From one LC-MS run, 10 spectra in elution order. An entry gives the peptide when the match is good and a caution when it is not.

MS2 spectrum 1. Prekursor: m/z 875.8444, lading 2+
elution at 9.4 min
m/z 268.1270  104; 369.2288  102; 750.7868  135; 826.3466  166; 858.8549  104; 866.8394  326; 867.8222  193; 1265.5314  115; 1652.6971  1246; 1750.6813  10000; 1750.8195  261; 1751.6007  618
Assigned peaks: {"prec": 1750.6813, "prec-H2O++": 866.8394, "y11-H3PO4": 1265.5314}
Assignment: DSGKSEESSHYS(ph)TEK
Certainty: speculative
Close rivals: DSGKSEESS(ph)HYSTEK [speculative]; DSGKS(ph)EESSHYSTEK [speculative]; DSGKSEES(ph)SHYSTEK [speculative]
Too few site-determining ions to place the modification firmly.
Neutral mass: 1749.674 Da

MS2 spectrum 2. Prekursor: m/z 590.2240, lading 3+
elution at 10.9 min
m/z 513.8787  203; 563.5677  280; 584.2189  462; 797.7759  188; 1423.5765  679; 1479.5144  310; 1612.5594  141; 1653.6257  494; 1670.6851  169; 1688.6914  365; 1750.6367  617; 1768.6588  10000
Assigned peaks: {"prec": 1768.6588, "y11": 1423.5765, "y13": 1653.6257, "prec-H2O+++": 584.2189, "b12": 1479.5144, "b13++": 797.7759}
Assignment: DDDY(ph)RGGGDRYEDR
Certainty: tentative
Close rivals: DDDYRGGGDRY(ph)EDR [tentative]
Too few site-determining ions to place the modification firmly.
Neutral mass: 1767.650 Da

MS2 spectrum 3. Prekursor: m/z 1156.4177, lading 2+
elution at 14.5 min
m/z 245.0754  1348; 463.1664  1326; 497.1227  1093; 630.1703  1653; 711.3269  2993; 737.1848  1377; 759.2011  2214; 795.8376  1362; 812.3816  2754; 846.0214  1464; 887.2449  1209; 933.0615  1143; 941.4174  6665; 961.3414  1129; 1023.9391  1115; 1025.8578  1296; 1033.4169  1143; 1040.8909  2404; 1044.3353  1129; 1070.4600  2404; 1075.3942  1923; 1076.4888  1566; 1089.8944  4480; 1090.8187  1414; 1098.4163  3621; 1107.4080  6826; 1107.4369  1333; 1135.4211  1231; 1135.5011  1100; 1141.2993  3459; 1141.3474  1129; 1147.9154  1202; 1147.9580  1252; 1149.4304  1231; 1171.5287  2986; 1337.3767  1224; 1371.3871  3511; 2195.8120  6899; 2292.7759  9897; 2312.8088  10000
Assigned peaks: {"prec-H3PO4++": 1107.4369, "b10-H2O": 1149.4304, "prec-NH3++": 1147.9154}
Assignment: FGESEEVEMEVES(ph)DEEDDK
Certainty: tentative
Neutral mass: 2310.821 Da

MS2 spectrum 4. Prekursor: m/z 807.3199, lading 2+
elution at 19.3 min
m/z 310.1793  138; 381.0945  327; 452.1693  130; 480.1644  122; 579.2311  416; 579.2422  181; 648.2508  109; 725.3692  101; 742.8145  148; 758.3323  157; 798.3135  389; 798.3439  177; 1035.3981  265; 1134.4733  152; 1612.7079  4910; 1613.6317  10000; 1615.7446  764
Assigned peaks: {"prec": 1613.6317, "b4": 579.2311, "prec-H2O++": 798.3135, "b2": 381.0945, "y9": 1035.3981, "prec-H3PO4++": 758.3323, "y10": 1134.4733, "a3": 452.1693, "b3": 480.1644, "b5-H3PO4": 648.2508}
Assignment: Y(ph)HVVS(ph)GADDYTVK
Certainty: tentative
Close rivals: Y(ph)HVVSGADDY(ph)TVK [speculative]; Y(ph)HVVSGADDYT(ph)VK [speculative]
Too few site-determining ions to place the modification firmly.
Neutral mass: 1612.625 Da

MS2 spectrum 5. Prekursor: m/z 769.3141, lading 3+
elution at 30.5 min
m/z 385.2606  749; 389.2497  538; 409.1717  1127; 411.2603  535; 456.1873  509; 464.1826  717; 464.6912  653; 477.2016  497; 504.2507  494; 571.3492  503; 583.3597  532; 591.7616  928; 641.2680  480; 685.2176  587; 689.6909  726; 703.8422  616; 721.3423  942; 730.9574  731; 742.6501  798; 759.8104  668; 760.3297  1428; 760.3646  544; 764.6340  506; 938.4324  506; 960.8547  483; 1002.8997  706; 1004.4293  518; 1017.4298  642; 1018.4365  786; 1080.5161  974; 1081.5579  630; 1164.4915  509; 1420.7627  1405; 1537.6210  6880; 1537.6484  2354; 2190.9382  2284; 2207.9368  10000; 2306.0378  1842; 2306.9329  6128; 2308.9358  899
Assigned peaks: {"y9++": 591.7616, "y9-H2O": 1164.4915}
Assignment: HY(ph)NEEGSQVY(ph)NDAHILEK
Certainty: speculative
Close rivals: HYNEEGS(ph)QVY(ph)NDAHILEK [speculative]
Too few site-determining ions to place the modification firmly.
Neutral mass: 2304.920 Da

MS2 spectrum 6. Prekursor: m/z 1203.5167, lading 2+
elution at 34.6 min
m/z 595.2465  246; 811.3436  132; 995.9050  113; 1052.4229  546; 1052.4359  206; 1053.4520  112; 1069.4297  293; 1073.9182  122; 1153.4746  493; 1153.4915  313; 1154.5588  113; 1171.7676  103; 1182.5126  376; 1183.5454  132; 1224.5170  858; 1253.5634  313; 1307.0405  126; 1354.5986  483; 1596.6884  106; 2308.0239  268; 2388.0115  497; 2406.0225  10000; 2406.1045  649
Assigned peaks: {"prec": 2406.0225, "y12": 1224.5170, "y11": 1153.4746, "b13": 1354.5986, "b11": 1182.5126, "b10": 1069.4297, "y5": 595.2465, "y10": 1052.4359, "b8": 811.3436}
Assignment: SASSYSDIEEIATPDSSAPSS(ph)PK
Certainty: fair
Close rivals: SASSYSDIEEIATPDSSAPS(ph)SPK [speculative]
Too few site-determining ions to place the modification firmly.
Neutral mass: 2405.019 Da

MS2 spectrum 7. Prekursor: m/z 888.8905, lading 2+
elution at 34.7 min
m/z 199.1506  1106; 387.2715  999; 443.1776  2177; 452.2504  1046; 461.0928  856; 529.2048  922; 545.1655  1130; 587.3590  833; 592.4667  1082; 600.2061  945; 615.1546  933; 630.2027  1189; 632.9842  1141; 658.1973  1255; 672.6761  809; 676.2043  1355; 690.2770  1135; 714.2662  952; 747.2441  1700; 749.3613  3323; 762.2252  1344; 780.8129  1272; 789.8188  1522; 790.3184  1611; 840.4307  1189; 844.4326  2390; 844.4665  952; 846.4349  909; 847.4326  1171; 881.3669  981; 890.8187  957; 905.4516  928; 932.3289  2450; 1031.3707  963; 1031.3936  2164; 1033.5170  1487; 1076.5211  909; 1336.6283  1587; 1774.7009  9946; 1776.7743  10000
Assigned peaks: {"prec": 1776.7743, "y7": 844.4326, "y13++ M+1": 790.3184, "y13++": 789.8188, "y13-H2O++": 780.8129, "y3": 387.2715, "b4": 529.2048, "y9": 1076.5211}
Assignment: VVY(ph)SGDTMPC(cam)EALVR
Certainty: fair
Close rivals: VVYS(ph)GDTMPC(cam)EALVR [speculative]
Too few site-determining ions to place the modification firmly.
Neutral mass: 1775.766 Da

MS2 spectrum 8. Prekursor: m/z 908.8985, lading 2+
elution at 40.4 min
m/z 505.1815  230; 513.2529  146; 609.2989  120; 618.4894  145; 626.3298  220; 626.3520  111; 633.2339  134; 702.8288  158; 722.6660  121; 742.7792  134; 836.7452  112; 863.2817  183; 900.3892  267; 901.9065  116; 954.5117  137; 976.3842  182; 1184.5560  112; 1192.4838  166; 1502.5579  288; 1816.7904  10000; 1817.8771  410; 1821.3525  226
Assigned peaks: {"prec": 1816.7904, "prec-NH3++": 900.3892, "y3": 505.1815, "b5": 626.3298, "y6": 863.2817, "y7": 976.3842, "b4": 513.2529, "b8": 954.5117, "y4": 633.2339, "b10": 1184.5560}
Assignment: FHDLLSQLDDQY(ph)SR
Certainty: fair
Close rivals: FHDLLSQLDDQYS(ph)R [speculative]
Too few site-determining ions to place the modification firmly.
Neutral mass: 1815.782 Da

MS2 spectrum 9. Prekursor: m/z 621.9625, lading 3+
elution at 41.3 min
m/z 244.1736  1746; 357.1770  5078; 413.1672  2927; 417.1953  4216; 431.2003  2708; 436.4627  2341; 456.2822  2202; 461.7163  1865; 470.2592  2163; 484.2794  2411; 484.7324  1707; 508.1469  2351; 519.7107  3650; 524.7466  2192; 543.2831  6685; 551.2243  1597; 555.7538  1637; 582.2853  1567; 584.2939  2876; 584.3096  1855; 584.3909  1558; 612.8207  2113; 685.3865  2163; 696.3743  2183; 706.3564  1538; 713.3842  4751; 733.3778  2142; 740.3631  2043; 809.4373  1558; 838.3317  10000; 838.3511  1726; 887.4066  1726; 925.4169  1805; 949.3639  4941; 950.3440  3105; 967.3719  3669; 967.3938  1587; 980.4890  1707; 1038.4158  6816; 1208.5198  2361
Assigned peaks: {"y7": 838.3317, "y9": 1038.4158, "b5": 543.2831, "internal NEI": 357.1770, "y8-H2O": 949.3639, "b7": 713.3842, "y8": 967.3719, "y9++": 519.7107, "y8-NH3": 950.3440, "b4-NH3": 413.1672, "y11": 1208.5198, "internal S(ph)PNE": 508.1469, "internal NEIL": 470.2592, "a7": 685.3865, "y14-H3PO4++": 733.3778, "y7-H3PO4": 740.3631, "y5": 584.3096, "b8-NH3": 809.4373}
Assignment: SVNEILGLAESS(ph)PNEPK
Certainty: good
Mods: phosphorylation on S12 | Theoretical neutral mass: 1862.8663 Da | Matched intensity: 60% | Neutral mass: 1862.866 Da

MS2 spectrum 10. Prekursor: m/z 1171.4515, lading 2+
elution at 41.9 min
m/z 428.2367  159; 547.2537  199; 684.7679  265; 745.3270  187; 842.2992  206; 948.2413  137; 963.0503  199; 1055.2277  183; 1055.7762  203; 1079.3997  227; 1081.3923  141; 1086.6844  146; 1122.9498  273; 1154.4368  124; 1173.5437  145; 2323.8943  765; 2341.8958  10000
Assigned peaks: {"prec": 2341.8958, "y21++": 1079.3997, "y8": 842.2992, "y5": 547.2537, "b4": 428.2367}
Assignment: ALGWDWGPDGGDSGEGS(ph)AGEGER
Certainty: tentative
Neutral mass: 2340.888 Da

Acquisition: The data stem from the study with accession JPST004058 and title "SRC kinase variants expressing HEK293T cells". The analysed material came from Homo sapiens. Experimental condition: strain: HEK293T; material: cell lysate; extract: TiO2 phosphopeptide enrichment. The digesting enzyme was trypsin.